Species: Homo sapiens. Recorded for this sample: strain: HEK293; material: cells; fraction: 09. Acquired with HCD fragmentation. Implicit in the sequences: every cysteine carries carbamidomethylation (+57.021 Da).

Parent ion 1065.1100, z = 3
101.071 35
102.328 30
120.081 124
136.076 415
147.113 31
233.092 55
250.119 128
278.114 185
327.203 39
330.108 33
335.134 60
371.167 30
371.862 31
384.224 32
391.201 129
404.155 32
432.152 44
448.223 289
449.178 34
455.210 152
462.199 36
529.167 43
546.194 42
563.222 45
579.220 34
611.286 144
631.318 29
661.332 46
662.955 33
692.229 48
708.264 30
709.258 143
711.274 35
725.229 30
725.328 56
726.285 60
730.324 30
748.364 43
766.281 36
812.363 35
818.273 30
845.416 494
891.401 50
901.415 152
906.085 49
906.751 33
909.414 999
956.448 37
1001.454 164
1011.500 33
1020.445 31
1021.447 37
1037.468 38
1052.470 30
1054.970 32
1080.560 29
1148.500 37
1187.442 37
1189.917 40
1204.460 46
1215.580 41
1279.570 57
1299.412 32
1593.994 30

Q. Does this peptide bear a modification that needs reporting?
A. Yep: oxidation on M28.

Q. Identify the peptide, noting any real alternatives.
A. NYGGGNYGSGNYNDFGNYNQQPSNYGPM(+15.99)K (prob. 99%)

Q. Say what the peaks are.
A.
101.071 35 immonium Q
102.328 30 ?
120.081 124 immonium F
136.076 415 immonium Y
147.113 31 y1
233.092 55 ?
250.119 128 a2
278.114 185 b2
327.203 39 y3-CH4SO
330.108 33 ?
335.134 60 b3
371.167 30 internal NQQ
371.862 31 ?
384.224 32 y4-CH4SO
391.201 129 y3
404.155 32 ?
432.152 44 b5-NH3
448.223 289 y4
449.178 34 b5
455.210 152 y8++
462.199 36 internal PSNY
529.167 43 ?
546.194 42 b6-NH3
563.222 45 b6
579.220 34 ?
611.286 144 y5
631.318 29 ?
661.332 46 y6-CH4SO
662.955 33 ?
692.229 48 ?
708.264 30 ?
709.258 143 b7-NH3
711.274 35 ?
725.229 30 ?
725.328 56 y6
726.285 60 b7
730.324 30 ?
748.364 43 y7-CH4SO
766.281 36 b8-NH3
812.363 35 y7
818.273 30 ?
845.416 494 y8-CH4SO
891.401 50 y8-H2O
901.415 152 ?
906.085 49 ?
906.751 33 ?
909.414 999 y8
956.448 37 ?
1001.454 164 ?
1011.500 33 ?
1020.445 31 y9-NH3
1021.447 37 y9-NH3 M+1
1037.468 38 y9
1052.470 30 ?
1054.970 32 ?
1080.560 29 ?
1148.500 37 y10-NH3
1187.442 37 b12-NH3
1189.917 40 ?
1204.460 46 b12
1215.580 41 y11-CH4SO
1279.570 57 y11
1299.412 32 ?
1593.994 30 ?

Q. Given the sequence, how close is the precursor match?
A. The expected m/z is 1065.1041, making the error +5.6 ppm.

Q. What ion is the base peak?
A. The ion y8 accounts for m/z 909.414: the last 8 residues (PSNYGPMK), charge 1+.

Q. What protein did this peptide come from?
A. Heterogeneous nuclear ribonucleoproteins A2/B1 (HNRNPA2B1, P22626), residues 289 to 317.

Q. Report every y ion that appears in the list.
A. y1, y3, y4, y5, y6, y7, y8, y9 and y11.